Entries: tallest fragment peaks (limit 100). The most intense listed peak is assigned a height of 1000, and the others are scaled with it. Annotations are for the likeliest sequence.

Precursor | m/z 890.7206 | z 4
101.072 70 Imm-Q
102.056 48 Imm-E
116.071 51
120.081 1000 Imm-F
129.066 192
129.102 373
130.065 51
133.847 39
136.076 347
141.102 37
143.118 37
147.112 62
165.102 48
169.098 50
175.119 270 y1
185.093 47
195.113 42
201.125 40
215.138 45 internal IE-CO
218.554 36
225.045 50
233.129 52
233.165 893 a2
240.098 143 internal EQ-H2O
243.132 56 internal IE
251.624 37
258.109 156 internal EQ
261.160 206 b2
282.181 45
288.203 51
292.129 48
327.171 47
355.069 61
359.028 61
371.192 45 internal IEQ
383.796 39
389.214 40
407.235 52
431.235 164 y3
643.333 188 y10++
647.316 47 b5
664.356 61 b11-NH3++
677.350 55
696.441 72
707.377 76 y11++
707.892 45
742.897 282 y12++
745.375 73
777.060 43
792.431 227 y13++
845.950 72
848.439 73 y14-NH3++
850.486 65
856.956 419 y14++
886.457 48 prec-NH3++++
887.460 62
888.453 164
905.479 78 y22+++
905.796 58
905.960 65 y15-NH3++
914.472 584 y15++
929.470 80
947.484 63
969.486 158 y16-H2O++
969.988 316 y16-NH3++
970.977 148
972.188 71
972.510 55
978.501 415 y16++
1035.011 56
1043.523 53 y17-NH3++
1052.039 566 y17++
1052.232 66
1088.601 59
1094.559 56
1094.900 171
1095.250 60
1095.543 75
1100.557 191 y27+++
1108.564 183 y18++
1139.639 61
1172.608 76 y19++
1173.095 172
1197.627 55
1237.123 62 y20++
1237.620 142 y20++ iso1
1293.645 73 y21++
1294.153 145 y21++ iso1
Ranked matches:
1) FIEQEKAKLEQLFQDEVAKAQQLREEQQR | 0.99
Modified residues: none | Monoisotopic mass: 3558.8431 Da | Intensity explained: 66% | Bond coverage: 17 of 28 | Source protein: Plectin (PLEC, Q15149) | Position in protein: 2645-2673 | Protein's organism: Homo sapiens

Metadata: The specimen is from Homo sapiens. Sample conditions: material: primary fibroblasts; treatment: untreated control; extract: nuclear protein fraction; method: LC-MS/MS Q Exactive, data-dependent, label-free. Enzyme: trypsin. Fragmentation: HCD.